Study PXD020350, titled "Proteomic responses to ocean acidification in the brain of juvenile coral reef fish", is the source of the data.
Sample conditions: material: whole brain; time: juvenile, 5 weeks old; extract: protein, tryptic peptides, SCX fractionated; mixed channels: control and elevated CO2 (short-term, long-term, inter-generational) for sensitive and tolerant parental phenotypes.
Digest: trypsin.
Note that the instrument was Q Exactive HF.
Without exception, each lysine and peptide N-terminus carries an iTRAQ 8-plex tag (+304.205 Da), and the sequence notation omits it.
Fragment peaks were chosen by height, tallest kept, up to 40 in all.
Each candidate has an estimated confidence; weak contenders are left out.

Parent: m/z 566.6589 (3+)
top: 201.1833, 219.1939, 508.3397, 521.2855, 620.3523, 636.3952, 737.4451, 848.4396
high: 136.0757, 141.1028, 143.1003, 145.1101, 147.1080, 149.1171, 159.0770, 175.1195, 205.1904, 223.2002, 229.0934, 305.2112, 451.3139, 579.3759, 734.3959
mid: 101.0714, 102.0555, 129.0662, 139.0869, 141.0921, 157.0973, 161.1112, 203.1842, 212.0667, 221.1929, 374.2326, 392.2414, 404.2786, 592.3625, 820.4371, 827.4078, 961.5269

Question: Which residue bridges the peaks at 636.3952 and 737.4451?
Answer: Measured gap 101.0499 versus residue mass 101.0477: a match to threonine (T).

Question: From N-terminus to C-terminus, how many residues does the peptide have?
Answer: The peptide is 11 residues long.

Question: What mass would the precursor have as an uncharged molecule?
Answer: 1696.955 Da; that is (m/z − 1.00728) times 3.

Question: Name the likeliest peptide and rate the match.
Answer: {"SEVNNLTGAGK": 0.99}

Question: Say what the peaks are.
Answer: {"b5+": 848.44, "y2+": 508.34, "y4+": 636.40, "b2+": 521.29, "y5+": 737.45, "b3+": 620.35, "b4+": 734.40, "y1+": 451.31, "int. TG": 159.08, "y3+": 579.38, "tag ion": 305.21, "int. NN": 229.09, "int. GA-CO": 101.07, "b1+": 392.24, "int. GA": 129.07, "Imm-E": 102.06, "b6+": 961.53, "a3+": 592.36}

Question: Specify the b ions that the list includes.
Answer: b1, b2, b3, b4, b5 and b6.

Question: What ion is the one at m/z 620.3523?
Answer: m/z 620.3523 is assigned as b3+, that is, the first 3 residues (SEV), charge 1+.

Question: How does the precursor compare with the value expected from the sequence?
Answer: The computed m/z is 566.6596; the error is therefore -1.2 ppm.

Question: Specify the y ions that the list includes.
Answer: y1, y2, y3, y4 and y5.